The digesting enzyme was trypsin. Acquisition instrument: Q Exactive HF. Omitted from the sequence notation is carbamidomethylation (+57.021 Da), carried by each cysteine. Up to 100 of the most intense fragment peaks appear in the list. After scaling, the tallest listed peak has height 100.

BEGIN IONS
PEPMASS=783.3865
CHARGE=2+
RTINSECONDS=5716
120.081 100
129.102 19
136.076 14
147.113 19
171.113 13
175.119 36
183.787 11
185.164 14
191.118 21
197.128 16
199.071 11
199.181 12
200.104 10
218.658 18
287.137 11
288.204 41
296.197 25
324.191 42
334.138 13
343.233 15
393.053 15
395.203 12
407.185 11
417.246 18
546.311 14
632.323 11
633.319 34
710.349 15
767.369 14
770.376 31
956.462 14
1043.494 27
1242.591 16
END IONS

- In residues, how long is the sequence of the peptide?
  Peptide length = 13 residues.

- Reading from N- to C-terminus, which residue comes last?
  R = arginine.

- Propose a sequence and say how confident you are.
  (pyro)-QLVAQSWHTDEIR
Estimated confidence: 99%

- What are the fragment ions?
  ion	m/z
y1	175.119
y2	288.204
y3	417.246
y5	633.319
y6	770.376
y7	956.462
y8	1043.494
y10	1242.591
b3	324.191
a2	197.128
a3	296.197
int(VA)	171.113
int(AQ)	200.104
int(AQS)	287.137

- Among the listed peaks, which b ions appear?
  b3.

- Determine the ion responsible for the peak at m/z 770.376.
  mz=770.376; ion=y6; description=the last 6 residues (HTDEIR), charge 1+

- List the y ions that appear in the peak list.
  y1, y2, y3, y5, y6, y7, y8 and y10.